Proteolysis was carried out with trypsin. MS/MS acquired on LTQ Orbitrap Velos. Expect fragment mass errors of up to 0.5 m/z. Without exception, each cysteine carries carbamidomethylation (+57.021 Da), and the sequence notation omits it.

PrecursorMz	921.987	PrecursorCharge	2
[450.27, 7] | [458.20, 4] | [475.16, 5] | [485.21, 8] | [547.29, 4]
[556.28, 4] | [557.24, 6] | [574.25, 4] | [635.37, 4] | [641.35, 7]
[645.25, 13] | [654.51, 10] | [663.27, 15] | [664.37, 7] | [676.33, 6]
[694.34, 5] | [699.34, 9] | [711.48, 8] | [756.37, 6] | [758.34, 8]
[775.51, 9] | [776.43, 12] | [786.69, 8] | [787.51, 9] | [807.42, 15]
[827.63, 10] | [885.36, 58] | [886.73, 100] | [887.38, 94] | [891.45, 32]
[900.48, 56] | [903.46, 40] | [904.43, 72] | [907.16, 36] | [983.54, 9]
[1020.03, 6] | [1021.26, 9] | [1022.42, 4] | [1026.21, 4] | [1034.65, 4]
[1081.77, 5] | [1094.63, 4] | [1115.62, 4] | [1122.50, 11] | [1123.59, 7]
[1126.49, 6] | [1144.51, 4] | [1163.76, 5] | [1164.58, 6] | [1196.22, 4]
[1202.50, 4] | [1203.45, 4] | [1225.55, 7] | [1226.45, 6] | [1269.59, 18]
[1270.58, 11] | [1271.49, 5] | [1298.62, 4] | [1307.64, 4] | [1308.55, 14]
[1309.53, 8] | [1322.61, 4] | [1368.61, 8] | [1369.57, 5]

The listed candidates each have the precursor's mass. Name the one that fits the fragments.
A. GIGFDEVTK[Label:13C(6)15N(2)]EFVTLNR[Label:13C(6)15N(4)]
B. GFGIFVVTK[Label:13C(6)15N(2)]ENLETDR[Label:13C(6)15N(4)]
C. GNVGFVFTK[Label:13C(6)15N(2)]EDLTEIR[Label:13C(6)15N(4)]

Final answer: C, GNVGFVFTK[Label:13C(6)15N(2)]EDLTEIR[Label:13C(6)15N(4)].

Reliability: very strong, 99%
Peak annotations: 885.36 [y7], 1269.59 [y10], 1122.50 [y9], 1270.58 [y10 M+1], 827.63 [y14-H2O++], 1021.26 [y8], 786.69 [y13++], 758.34 [y12++], 1368.61 [y11], 641.35 [y5], 1123.59 [y9 M+1], 557.24 [b6-NH3], 756.37 [y6], 1369.57 [y11 M+1], 475.16 [b5], 1202.50 [b11], 1022.42 [y8 M+1], 574.25 [b6], 635.37 [y10++], 1298.62 [b12-NH3], 1203.45 [b11 M+1], 556.28 [b6-H2O], 458.20 [b5-NH3]